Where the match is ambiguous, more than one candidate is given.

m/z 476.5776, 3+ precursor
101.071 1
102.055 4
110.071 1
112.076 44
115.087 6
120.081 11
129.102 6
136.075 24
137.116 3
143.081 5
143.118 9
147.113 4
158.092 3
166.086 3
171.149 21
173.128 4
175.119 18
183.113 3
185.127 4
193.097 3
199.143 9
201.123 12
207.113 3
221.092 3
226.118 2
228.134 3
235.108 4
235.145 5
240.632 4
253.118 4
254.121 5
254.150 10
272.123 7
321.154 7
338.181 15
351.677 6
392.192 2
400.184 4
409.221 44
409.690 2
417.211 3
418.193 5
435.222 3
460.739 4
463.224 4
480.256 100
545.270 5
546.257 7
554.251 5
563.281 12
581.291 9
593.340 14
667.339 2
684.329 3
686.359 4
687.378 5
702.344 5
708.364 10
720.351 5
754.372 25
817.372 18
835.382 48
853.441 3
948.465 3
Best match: [Acetyl]-EKYEKDIAAYR
P(correct): 98%
Other contenders: none
PTMs: acetylation on the N-terminus
Chemical formula: C64H98N16O21
Precursor error: +1.2 ppm
Cleavages seen: 6 of 10
Precursor neutral mass: 1426.711 Da
Annotation:
101.071 1 ?
102.055 4 immonium E
110.071 1 ?
112.076 44 ?
115.087 6 internal-AA-CO
120.081 11 ?
129.102 6 ?
136.075 24 immonium Y
137.116 3 ?
143.081 5 internal-AA
143.118 9 ?
147.113 4 ?
158.092 3 y(1)-NH3
166.086 3 ?
171.149 21 ?
173.128 4 ?
175.119 18 y(1)
183.113 3 ?
185.127 4 internal-IA
193.097 3 ?
199.143 9 ?
201.123 12 ?
207.113 3 internal-AY-CO
221.092 3 ?
226.118 2 ?
228.134 3 ?
235.108 4 internal-AY
235.145 5 ?
240.632 4 y(4)++
253.118 4 ?
254.121 5 ?
254.150 10 ?
272.123 7 ?
321.154 7 y(2)-NH3
338.181 15 y(2)
351.677 6 b(5)-H2O++
392.192 2 y(3)-NH3
400.184 4 ?
409.221 44 y(3)
409.690 2 ?
417.211 3 ?
418.193 5 b(6)++
435.222 3 a(3)
460.739 4 ?
463.224 4 ?
480.256 100 y(4)
545.270 5 ?
546.257 7 ?
554.251 5 ?
563.281 12 ?
581.291 9 ?
593.340 14 y(5)
667.339 2 ?
684.329 3 ?
686.359 4 ?
687.378 5 ?
702.344 5 b(5)-H2O
708.364 10 y(6)
720.351 5 b(5)
754.372 25 ?
817.372 18 b(6)-H2O
835.382 48 b(6)
853.441 3 ?
948.465 3 b(7)

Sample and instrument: Organism of origin: Homo sapiens. The study characterizes the proteome of gland-confined prostate tumors and adjacent non-malignant prostate tissue from FFPE radical prostatectomy specimens. Each sample was mixed with a super-SILAC reference standard and fractionated before LC-MS/MS; this part holds fractions of a few individual samples. Sample details: material: FFPE prostate tissue; method: super-SILAC spike-in, SAX fractionation, Q Exactive. The protein sample was treated with trypsin for digestion. Precursors were fragmented using HCD.